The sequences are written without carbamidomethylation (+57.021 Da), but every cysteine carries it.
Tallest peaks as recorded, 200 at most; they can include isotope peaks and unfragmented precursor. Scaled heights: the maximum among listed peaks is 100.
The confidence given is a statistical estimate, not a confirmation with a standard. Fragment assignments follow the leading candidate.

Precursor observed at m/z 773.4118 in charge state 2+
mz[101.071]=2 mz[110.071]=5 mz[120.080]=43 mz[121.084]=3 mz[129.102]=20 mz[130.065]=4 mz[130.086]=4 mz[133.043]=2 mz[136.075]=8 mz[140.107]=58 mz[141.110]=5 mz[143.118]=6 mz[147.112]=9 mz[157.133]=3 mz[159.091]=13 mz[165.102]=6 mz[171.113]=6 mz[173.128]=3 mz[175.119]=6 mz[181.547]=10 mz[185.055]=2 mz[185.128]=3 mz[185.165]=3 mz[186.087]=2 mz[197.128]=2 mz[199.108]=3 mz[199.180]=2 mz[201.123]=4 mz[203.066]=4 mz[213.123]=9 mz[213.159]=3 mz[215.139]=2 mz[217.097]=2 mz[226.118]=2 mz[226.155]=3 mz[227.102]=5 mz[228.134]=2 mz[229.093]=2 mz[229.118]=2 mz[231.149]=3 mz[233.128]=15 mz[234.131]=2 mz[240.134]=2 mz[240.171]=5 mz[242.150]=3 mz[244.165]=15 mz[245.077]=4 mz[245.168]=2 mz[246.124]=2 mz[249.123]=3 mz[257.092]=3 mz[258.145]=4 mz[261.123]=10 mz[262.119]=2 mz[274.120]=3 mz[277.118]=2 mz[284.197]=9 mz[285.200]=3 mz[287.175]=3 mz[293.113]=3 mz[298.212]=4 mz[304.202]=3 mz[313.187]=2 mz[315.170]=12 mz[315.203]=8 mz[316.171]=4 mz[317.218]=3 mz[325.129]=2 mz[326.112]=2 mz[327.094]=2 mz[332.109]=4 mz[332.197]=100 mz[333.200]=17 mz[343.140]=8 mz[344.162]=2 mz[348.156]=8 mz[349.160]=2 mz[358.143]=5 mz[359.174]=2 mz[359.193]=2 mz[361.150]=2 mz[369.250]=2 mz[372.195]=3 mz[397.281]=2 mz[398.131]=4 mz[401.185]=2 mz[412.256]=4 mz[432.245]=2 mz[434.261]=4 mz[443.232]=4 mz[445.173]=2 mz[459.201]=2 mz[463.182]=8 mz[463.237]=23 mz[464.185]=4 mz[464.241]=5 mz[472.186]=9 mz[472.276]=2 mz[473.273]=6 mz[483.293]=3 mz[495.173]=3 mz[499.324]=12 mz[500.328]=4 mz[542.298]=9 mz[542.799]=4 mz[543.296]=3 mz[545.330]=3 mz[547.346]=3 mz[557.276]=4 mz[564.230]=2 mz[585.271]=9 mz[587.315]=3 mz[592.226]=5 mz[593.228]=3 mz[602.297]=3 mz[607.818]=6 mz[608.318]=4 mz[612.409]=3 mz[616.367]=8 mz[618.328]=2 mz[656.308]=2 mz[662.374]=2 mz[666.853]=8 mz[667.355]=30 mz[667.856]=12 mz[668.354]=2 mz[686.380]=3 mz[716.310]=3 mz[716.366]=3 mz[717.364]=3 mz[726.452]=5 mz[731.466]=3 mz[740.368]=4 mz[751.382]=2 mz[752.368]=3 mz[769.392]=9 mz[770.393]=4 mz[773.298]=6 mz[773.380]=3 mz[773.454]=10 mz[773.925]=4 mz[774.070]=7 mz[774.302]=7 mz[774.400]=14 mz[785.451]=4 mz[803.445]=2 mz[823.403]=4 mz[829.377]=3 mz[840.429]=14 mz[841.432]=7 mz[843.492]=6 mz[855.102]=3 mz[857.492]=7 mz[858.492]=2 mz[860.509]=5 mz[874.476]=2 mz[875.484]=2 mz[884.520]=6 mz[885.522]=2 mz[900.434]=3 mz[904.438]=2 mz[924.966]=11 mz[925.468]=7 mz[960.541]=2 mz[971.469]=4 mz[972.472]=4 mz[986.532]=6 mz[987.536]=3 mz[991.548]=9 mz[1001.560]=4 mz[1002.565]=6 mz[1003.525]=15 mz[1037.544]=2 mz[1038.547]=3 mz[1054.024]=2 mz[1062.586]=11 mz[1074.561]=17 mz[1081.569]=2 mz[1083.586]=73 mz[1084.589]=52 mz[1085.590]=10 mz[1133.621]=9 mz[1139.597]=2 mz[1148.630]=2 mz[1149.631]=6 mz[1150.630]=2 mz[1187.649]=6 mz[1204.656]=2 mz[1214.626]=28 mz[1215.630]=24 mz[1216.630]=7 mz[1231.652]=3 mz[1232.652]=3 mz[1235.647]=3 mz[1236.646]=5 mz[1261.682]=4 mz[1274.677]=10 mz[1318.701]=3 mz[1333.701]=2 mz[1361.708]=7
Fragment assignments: 147.112 = y1 +K, 244.165 = y2 +P, 315.203 = y3 +A, 499.324 = y4 +K[+56.0262], 612.409 = y5 +I, 726.452 = y6 +N, 857.492 = y7 +M, 986.532 = y8 +E, 1083.586 = y9 +P, 542.298 = y9^2, 1214.626 = y10 +M, 607.818 = y10^2, 332.197 = b2 +FK[+56.0262], 463.237 = b3 +M, 129.102 = y1-18, 130.086 = y1-17, 226.155 = y2-18, 315.170 = b2-17, 459.201 = b7-17^2, 304.202 = a2, 358.143 = internal MPE, 359.174 = internal MNI, 369.250 = internal IK[+56.0262]A, 412.256 = internal NIK[+56.0262], 472.186 = internal PEMN, 483.293 = internal NIK[+56.0262]A, 543.296 = internal MNIK[+56.0262], 585.271 = internal PEMNI, 769.392 = internal PEMNIK[+56.0262], 120.080 = Imm-F, 121.084 = Imm-F 13C, 245.168 = y2 13C, 316.171 = b2-17 13C, 333.200 = b2 13C, 464.241 = b3 13C, 500.328 = y4 13C, 542.799 = y9^2 13C, 608.318 = y10^2 13C, 770.393 = internal PEMNIK[+56.0262] 13C, 858.492 = y7 13C, 987.536 = y8 13C, 1084.589 = y9 13C, 1085.590 = y9 13C2, 1215.630 = y10 13C, 1216.630 = y10 13C2
Peptide: FK[+56.0262]MPEMNIK[+56.0262]APK [90%]
Modified residues: propionylation on K2 and propionylation on K9
Calculated mass: 1544.8095 Da
Precursor mass error: -0.3 ppm
Matched intensity: 43%
Cleavages seen: 10 of 11
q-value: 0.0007
From protein: Neuroblast differentiation-associated protein AHNAK (AHNAK, Q09666)
Observed mass: 1544.809 Da
Order taken from the database: F1-K2

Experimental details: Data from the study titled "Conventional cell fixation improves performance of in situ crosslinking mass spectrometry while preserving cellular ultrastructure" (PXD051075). Organisms in this study: Escherichia coli and Homo sapiens. Conditions of this sample: strain: A549; material: cells; treatment: no fixation; dose: 1 mM labeling reagent; time: 30 min labeling; medium: Ham's F-12K with 10% FBS. The protein sample was treated with trypsin for digestion. Acquired on Orbitrap Eclipse with HCD.